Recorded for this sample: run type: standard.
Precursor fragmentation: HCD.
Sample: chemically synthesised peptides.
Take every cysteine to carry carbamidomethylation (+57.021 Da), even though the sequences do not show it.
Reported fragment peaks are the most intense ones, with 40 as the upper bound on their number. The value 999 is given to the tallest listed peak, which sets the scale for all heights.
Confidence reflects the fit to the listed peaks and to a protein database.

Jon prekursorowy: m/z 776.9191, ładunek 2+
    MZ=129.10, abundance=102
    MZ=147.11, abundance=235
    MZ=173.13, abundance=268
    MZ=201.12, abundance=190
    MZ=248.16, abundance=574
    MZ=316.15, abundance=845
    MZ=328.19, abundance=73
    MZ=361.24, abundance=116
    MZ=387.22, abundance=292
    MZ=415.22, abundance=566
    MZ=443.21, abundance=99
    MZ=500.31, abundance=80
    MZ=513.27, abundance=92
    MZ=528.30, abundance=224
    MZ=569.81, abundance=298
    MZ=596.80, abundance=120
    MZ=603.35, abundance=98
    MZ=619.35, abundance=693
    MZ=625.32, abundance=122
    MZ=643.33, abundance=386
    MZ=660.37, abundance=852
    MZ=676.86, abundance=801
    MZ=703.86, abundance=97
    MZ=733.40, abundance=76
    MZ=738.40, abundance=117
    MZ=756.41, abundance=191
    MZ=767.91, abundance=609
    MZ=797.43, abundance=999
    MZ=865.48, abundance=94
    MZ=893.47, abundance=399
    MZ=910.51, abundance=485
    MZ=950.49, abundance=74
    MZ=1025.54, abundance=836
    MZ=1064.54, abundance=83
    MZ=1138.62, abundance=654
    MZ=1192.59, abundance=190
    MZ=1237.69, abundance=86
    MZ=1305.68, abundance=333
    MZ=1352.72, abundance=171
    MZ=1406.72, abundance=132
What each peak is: y1+ +K 147.11 | y2+ +T 248.16 | y3+ +I 361.24 | y5+ +NQ 603.35 | y6+ +G 660.37 | y7+ +H 797.43 | y8+ +L 910.51 | y9+ +D 1025.54 | y9++ 513.27 | y10+ +L 1138.62 | y10++ 569.81 | y11+ +V 1237.69 | y11++ 619.35 | y12+ +D 1352.72 | y12++ 676.86 | y13++ +L 733.40 | b2+ +SL 201.12 | b3+ +D 316.15 | b4+ +V 415.22 | b5+ +L 528.30 | b6+ +D 643.33 | b7+ +L 756.41 | b8+ +H 893.47 | b9+ +G 950.49 | b10+ +N 1064.54 | b11+ +Q 1192.59 | b11++ 596.80 | b12+ +I 1305.68 | b13+ +T 1406.72 | b13++ 703.86 | y1-H2O+ 129.10 | b6-H2O+ 625.32 | b7-H2O+ 738.40 | a2+ 173.13 | a4+ 387.22 | a5+ 500.31 | a8+ 865.48 | precursor-H2O++ 767.91 | int(LDV) 328.19 | int(DVLD) 443.21
Best match: SLDVLDLHGNQITK
Certainty: 99%
Lower-ranked matches: none
Modified residues: none | Mass error: -1.3 ppm | Bonds covered: 13 of 13 | Observed mass: 1551.824 Da | Order not fixed by the main ion series: none